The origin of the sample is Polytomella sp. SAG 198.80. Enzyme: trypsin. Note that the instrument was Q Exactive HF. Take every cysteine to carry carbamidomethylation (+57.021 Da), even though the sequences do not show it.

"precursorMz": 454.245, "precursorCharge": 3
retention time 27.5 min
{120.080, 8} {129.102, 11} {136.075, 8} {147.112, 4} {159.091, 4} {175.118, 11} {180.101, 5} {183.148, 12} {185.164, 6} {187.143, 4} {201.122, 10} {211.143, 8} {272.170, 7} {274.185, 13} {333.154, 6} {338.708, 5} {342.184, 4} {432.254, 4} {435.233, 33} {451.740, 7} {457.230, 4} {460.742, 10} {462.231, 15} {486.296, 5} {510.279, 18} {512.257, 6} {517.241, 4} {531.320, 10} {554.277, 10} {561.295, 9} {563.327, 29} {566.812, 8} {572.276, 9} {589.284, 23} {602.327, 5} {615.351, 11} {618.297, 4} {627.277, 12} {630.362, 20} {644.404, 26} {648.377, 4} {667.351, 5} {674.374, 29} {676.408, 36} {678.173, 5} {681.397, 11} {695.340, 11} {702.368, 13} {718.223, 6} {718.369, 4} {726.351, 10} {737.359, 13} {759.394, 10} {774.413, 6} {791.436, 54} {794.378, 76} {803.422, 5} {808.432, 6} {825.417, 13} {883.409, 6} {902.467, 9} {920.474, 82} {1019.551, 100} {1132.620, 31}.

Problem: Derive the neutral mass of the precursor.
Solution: The neutral mass is 1359.713 Da, from (m/z − 1.00728) × 3.

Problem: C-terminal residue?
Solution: R = arginine.

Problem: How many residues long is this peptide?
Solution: It contains 11 residues.

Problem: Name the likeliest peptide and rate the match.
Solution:
1. MPIVEDLKYPR | confident

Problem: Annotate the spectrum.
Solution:
136.075  imm. Y
175.118  y1
183.148  int. PI-CO
211.143  int. PI
272.170  y2
338.708  y5++
342.184  b3
435.233  y3
451.740  y7-H2O++
457.230  int. IVED
460.742  y7++
510.279  y8++
554.277  int. PIVED
563.327  y4
566.812  y9++
615.351  y10++
676.408  y5
774.413  y6-NH3
791.436  y6
902.467  y7-H2O
920.474  y7
1019.551  y8
1132.620  y9

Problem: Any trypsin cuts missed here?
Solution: Total missed: 1 (after K8).

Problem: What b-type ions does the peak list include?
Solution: b3.

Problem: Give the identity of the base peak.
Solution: Identity of m/z 1019.551: y8 - the last 8 residues (VEDLKYPR), charge 1+.